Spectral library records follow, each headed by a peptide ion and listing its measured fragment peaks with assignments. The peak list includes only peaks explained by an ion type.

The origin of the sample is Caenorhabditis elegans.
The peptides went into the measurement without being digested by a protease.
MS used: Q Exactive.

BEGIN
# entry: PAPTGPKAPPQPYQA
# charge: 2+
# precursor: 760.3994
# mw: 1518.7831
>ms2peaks
ion at 141.101, 48 a2
ion at 169.096, 86 b2
ion at 200.102, 98 y2-H2O
ion at 201.085, 80 y2-NH3
ion at 218.112, 185 y2
ion at 233.127, 54 internal-PY-CO
ion at 261.121, 61 internal-PY
ion at 323.169, 23 internal-PPQ
ion at 367.195, 22 b4
ion at 381.174, 24 y3
ion at 389.179, 215 internal-QPY
ion at 424.215, 33 b5
ion at 461.198, 67 y4-NH3
ion at 478.226, 434 y4
ion at 481.274, 19 internal-PTGPK
ion at 552.309, 45 internal-PTGPKA
ion at 649.357, 24 b7
ion at 702.382, 76 b8-H2O
ion at 711.336, 17 internal-PPQPYQ
ion at 720.398, 188 b8
ion at 800.387, 250 y7
ion at 871.424, 18 y8
ion at 1042.561, 1000 b11
ion at 1096.575, 41 y10
ion at 1139.612, 171 b12
ion at 1153.600, 35 y11
ion at 1274.681, 125 a13
ion at 1302.671, 287 b13
ion at 1333.670, 63 y13-H2O
ion at 1413.693, 20 b14-NH3
ion at 1430.729, 198 b14
ion at 1519.771, 398 precursor
END
Confidence: 99%

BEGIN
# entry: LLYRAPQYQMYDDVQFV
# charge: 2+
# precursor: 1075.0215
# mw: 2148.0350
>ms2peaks
ion at 199.179, 42 a2
ion at 215.101, 20 internal-DV
ion at 227.174, 41 b2
ion at 228.132, 57 internal-VQ
ion at 248.138, 40 internal-QF-CO
ion at 265.152, 136 y2
ion at 276.132, 58 internal-QF
ion at 330.126, 41 internal-DDV
ion at 343.158, 37 internal-DVQ
ion at 375.199, 153 y3-H2O
ion at 376.181, 57 y3-NH3
ion at 393.210, 112 y3
ion at 394.121, 66 internal-YDD
ion at 458.185, 36 internal-DDVQ
ion at 493.189, 33 internal-YDDV
ion at 525.160, 71 internal-MYDD
ion at 546.335, 116 b4
ion at 589.374, 20 a5
ion at 617.373, 190 b5
ion at 842.482, 212 b7
ion at 977.555, 27 a8
ion at 1005.544, 240 b8
ion at 1105.604, 30 a9
ion at 1133.600, 582 b9
ion at 1236.653, 32 a10
ion at 1264.642, 554 b10
ion at 1399.702, 58 a11
ion at 1427.702, 322 b11
ion at 1532.665, 36 y12
ion at 1542.726, 221 b12
ion at 1640.730, 113 b13-NH3
ion at 1657.756, 1000 b13
ion at 1728.817, 112 a14
ion at 1739.793, 48 b14-NH3
ion at 1756.822, 970 b14
ion at 1867.856, 73 b15-NH3
ion at 1884.875, 210 b15
ion at 2031.948, 303 b16
END
Confidence: 99%